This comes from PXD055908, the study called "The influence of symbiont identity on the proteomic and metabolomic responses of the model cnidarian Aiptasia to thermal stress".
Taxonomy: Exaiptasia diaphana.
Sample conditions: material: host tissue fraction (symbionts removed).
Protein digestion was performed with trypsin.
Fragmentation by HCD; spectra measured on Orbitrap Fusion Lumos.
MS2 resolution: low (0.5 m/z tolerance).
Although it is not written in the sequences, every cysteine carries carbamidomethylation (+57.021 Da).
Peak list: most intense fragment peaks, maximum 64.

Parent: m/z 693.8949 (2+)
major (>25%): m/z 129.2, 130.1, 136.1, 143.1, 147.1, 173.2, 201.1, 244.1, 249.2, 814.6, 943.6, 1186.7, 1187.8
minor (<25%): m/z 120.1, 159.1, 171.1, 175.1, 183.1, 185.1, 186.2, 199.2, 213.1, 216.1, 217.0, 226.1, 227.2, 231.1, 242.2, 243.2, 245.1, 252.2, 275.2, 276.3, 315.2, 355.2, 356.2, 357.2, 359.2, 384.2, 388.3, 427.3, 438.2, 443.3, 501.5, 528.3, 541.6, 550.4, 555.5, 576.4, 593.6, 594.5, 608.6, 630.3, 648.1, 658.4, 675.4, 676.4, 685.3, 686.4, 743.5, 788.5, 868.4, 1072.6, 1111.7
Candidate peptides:
  TVNEEALEILKK (very strong)
Modifications: none | Matched intensity: 40% | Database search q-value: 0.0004 | Protein match: Trifunctional enzyme subunit alpha, mitochondrial (A0A913Y906)
Peak assignments: 129.2 = y1-H2O; 147.1 = y1; 173.2 = a2; 183.1 = b2-H2O; 201.1 = b2; 275.2 = y2; 315.2 = b3; 388.3 = y3; 427.3 = b4-NH3; 501.5 = y4; 630.3 = y5; 743.5 = y6; 814.6 = y7; 868.4 = b8-H2O; 943.6 = y8; 1072.6 = y9; 1186.7 = y10; 1187.8 = y10 isotope